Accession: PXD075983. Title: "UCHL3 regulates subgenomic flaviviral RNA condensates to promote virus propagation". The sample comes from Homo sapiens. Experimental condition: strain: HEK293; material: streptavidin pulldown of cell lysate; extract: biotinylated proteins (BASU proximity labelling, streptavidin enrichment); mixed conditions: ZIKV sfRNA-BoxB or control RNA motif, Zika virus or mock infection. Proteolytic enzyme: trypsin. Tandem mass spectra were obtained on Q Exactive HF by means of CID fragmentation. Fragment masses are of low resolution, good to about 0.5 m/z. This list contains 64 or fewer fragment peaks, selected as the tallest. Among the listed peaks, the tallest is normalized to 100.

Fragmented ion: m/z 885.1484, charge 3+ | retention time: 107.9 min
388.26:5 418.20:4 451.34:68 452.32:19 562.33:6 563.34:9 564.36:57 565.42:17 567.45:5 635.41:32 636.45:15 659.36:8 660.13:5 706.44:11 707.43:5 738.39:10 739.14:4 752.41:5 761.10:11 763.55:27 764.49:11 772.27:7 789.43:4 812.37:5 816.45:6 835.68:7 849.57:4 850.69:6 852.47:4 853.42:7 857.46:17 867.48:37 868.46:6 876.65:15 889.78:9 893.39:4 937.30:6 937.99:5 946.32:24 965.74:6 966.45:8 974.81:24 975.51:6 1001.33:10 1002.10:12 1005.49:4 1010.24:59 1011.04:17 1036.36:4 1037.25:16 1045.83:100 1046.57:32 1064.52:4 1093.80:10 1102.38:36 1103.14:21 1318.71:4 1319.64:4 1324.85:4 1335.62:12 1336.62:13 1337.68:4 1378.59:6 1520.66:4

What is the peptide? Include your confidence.
#1 [+304.2071]-SAVDTDGNGTINAQELGAALK[+304.2071] 99%

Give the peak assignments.
b19++ = 1045.83 | y1 = 451.34 | b18++ = 1010.24 | y2 = 564.36 | b20++ = 1102.38 | y18++ = 1046.57 | y3 = 635.41 | y5 = 763.55 | b17++ = 974.81 | b16++ = 946.32 | y1 isotope = 452.32 | y2 isotope = 565.42 | y3 isotope = 636.45 | y6 = 876.65 | b11 = 1335.62 | b13++ = 761.10 | y5 isotope = 764.49 | y4 = 706.44 | b15++ = 889.78 | b3 = 562.33 | y8++ = 567.45 | y14++ = 852.47 | b13 = 1520.66 | b8 = 1064.52 | y7 = 1005.49 | y10 = 1318.71 | b6 = 893.39